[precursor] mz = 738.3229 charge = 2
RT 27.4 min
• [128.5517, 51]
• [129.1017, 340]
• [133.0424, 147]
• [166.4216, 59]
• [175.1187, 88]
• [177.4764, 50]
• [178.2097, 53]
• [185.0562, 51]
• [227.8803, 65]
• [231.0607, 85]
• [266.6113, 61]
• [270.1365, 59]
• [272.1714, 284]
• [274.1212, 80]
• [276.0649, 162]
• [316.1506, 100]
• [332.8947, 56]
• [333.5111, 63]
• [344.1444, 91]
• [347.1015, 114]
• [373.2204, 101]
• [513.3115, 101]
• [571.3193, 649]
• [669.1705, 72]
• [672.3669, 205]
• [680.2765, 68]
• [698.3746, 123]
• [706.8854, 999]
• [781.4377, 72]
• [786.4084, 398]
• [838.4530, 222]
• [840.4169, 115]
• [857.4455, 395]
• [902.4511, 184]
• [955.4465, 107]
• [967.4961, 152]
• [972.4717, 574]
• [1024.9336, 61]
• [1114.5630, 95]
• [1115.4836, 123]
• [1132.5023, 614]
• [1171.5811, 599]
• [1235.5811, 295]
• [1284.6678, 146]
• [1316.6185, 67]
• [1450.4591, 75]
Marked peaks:
mz,ion
175.1187,y1+
272.1714,y2+
373.2204,y3+
571.3193,y5+
672.3669,y6+
786.4084,y7+
857.4455,y8+
972.4717,y9+
1132.5023,y10+
231.0607,b2+
344.1444,b3+
840.4169,y8-NH3+
955.4465,y9-NH3+
1115.4836,y10-NH3+
316.1506,a3+
274.1212,IC[+57.0215] internal
276.0649,C[+57.0215]D internal
347.1015,C[+57.0215]DA internal
133.0424,immonium C(cam)
Peptide: DDIC[+57.0215]DANTPTTPR [secure]
Modifications: carbamidomethylation on C4
Molecular formula: C58H94N18O25S
Calculated monoisotopic mass: 1474.6358 Da
Bond coverage: 10 of 12
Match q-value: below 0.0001
Source protein: Hypothetical lipoprotein (Fjoh_2499, A5FGZ0)
Residues: 21-33
Organism: Flavobacterium johnsoniae
Measured neutral mass: 1474.631 Da

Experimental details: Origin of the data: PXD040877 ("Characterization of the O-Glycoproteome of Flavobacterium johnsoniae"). The origin of the sample is Flavobacterium johnsoniae UW101. The peptides result from digestion with trypsin. Instrument of acquisition: Orbitrap Fusion Lumos.